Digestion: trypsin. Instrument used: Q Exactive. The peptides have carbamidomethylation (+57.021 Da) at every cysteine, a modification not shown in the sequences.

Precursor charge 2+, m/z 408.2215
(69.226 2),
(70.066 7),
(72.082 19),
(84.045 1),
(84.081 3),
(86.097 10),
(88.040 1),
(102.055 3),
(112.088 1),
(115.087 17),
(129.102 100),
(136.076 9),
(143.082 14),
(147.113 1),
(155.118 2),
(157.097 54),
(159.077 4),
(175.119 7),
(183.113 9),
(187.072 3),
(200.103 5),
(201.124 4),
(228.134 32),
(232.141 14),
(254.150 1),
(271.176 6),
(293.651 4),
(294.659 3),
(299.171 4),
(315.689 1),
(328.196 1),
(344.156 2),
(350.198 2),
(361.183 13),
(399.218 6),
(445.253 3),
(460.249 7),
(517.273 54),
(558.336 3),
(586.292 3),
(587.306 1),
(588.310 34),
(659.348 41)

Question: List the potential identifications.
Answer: GVAAGVEGR (very high)

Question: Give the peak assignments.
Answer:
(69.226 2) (?),
(70.066 7) (?),
(72.082 19) (Imm-V),
(84.045 1) (Imm-E-H2O),
(84.081 3) (?),
(86.097 10) (?),
(88.040 1) (?),
(102.055 3) (Imm-E),
(112.088 1) (Imm-R-NH3),
(115.087 17) (internal AA-CO),
(129.102 100) (a2),
(136.076 9) (?),
(143.082 14) (internal AA),
(147.113 1) (?),
(155.118 2) (?),
(157.097 54) (b2),
(159.077 4) (internal EG-CO),
(175.119 7) (y1),
(183.113 9) (?),
(187.072 3) (internal EG),
(200.103 5) (internal AAG),
(201.124 4) (?),
(228.134 32) (b3),
(232.141 14) (y2),
(254.150 1) (?),
(271.176 6) (a4),
(293.651 4) (?),
(294.659 3) (y6++),
(299.171 4) (b4),
(315.689 1) (?),
(328.196 1) (?),
(344.156 2) (y3-NH3),
(350.198 2) (?),
(361.183 13) (y3),
(399.218 6) (p-H2O++),
(445.253 3) (?),
(460.249 7) (y4),
(517.273 54) (y5),
(558.336 3) (?),
(586.292 3) (?),
(587.306 1) (?),
(588.310 34) (y6),
(659.348 41) (y7)

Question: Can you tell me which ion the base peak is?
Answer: The peak at m/z 129.102 is a2: the first 2 residues (GV), charge 1+, minus CO.